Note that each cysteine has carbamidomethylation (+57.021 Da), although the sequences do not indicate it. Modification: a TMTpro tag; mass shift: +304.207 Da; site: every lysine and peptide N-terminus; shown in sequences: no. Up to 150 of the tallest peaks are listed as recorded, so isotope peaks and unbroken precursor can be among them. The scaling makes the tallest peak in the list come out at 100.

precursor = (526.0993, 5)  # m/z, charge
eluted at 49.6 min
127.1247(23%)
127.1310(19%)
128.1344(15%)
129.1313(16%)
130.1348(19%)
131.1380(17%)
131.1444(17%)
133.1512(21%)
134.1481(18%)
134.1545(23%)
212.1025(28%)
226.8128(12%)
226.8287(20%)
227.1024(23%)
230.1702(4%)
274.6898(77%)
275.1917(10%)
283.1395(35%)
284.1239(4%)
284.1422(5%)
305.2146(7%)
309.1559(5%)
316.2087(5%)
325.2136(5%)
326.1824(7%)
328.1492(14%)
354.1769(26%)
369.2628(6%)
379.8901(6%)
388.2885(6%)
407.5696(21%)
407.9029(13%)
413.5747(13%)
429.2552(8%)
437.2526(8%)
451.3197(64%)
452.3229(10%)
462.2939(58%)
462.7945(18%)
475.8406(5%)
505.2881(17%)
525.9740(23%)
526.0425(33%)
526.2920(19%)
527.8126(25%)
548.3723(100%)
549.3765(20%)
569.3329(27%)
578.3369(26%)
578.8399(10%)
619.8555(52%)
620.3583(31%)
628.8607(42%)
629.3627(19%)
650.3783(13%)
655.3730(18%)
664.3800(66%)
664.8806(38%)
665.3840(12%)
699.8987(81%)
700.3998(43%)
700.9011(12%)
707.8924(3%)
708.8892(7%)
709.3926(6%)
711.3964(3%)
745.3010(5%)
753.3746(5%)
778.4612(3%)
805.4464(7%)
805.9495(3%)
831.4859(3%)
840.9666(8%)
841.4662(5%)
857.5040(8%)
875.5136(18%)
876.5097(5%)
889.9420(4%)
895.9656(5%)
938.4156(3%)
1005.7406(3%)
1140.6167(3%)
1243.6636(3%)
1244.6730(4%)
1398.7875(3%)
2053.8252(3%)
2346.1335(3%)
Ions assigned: 127.1247 = reporter ion; 127.1310 = reporter ion; 128.1344 = reporter ion; 129.1313 = reporter ion; 130.1348 = reporter ion; 131.1380 = reporter ion; 131.1444 = reporter ion; 133.1512 = reporter ion; 134.1481 = reporter ion; 134.1545 = reporter ion; 212.1025 = internal-PN; 227.1024 = internal-PE; 274.6898 = y2++; 275.1917 = y2++ isotope; 283.1395 = internal-APN; 284.1422 = internal-APN isotope; 305.2146 = intact tag; 316.2087 = y3-H2O++; 325.2136 = y3++; 328.1492 = internal-PET; 354.1769 = internal-AAPN; 369.2628 = b1++; 429.2552 = y5-H2O++; 451.3197 = y1; 452.3229 = y1 isotope; 462.2939 = b3++; 462.7945 = b3++ isotope; 527.8126 = b4++; 548.3723 = y2; 549.3765 = y2 isotope; 569.3329 = b5-H2O++; 578.3369 = b5++; 578.8399 = b5++ isotope; 619.8555 = b6-H2O++; 620.3583 = b6-H2O++ isotope; 628.8607 = b6++; 629.3627 = b6++ isotope; 655.3730 = b7-H2O++; 664.3800 = b7++; 664.8806 = b7++ isotope; 665.3840 = b7++ 2nd isotope; 699.8987 = b8++; 700.3998 = b8++ isotope; 700.9011 = b8++ 2nd isotope; 778.4612 = y4; 805.4464 = b10++; 805.9495 = b10++ isotope; 840.9666 = b11++; 841.4662 = b11++ isotope; 857.5040 = y5-H2O; 875.5136 = y5; 876.5097 = y5 isotope; 1398.7875 = b8
Ranked matches:
* KGEMTTAAPNAAPETPK (confidence 0.99)
Formula: C96[13C]21H195N23[15N]6O35S | Error: -0.6 ppm | Share of listed intensity explained: 81% | Bonds covered: 14 of 16 | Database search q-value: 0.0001 | Species: Bdellovibrio bacteriovorus | Neutral mass: 2625.460 Da | Order not fixed by the main ion series: G2-E3, P9-N10

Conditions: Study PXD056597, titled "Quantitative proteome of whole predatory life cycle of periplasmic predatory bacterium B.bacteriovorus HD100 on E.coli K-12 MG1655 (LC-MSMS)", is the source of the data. The sample derives from Bdellovibrio bacteriovorus HD100. Conditions of this sample: strain: HD100 and K-12 MG1655; material: cell pellet; genotype: wild type; medium: Ca/HEPES buffer. Proteolysis: trypsin. The instrument used was Orbitrap Fusion Lumos.